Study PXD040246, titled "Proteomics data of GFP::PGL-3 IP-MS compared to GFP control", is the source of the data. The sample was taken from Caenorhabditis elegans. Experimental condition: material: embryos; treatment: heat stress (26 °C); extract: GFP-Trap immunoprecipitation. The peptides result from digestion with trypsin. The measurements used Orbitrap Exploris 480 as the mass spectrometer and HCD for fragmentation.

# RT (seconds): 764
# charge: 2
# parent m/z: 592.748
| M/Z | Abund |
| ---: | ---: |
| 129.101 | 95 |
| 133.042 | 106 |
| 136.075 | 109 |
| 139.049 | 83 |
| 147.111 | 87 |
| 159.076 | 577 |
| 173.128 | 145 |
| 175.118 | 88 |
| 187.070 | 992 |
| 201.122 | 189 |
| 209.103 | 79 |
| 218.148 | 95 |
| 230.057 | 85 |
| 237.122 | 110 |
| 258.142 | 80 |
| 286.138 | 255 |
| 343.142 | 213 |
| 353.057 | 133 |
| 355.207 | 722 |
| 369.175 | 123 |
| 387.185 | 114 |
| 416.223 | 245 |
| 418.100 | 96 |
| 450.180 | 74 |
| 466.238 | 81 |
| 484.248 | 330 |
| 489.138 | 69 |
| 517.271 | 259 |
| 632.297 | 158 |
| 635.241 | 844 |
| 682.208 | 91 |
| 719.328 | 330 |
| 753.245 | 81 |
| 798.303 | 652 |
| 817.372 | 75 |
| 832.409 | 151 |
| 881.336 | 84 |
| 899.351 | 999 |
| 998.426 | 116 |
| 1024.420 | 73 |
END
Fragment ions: 147.111 y1 +K, 218.148 y2 +A, 355.207 y3 +H, 484.248 y4 +E, 635.241 y5 +C(+47.98), 798.303 y6 +Y, 899.351 y7 +T, 450.180 y7(2+), 998.426 y8 +V, 187.070 b2 +DA, 286.138 b3 +V, 387.185 b4 +T, 129.101 y1-H2O, 201.122 y2-NH3, 466.238 y4-H2O, 881.336 y7-H2O, 369.175 b4-H2O, 159.076 a2, 258.142 a3, 209.103 internal HA, 418.100 internal C(+47.98)EH, 489.138 internal C(+47.98)EHA, 136.075 immonium Y
Best hit: DAVTYC(+47.98)EHAK
Probability: 0.90
Other candidates: none
Modified residues: trioxidation on C6
Share of listed intensity explained: 74%
Cleavages seen: 8 of 9
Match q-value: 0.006
Source protein: Histone H4 (his-1, P62784)
Protein positions: 69-78
Observed mass: 1183.481 Da
Order taken from the database: D1-A2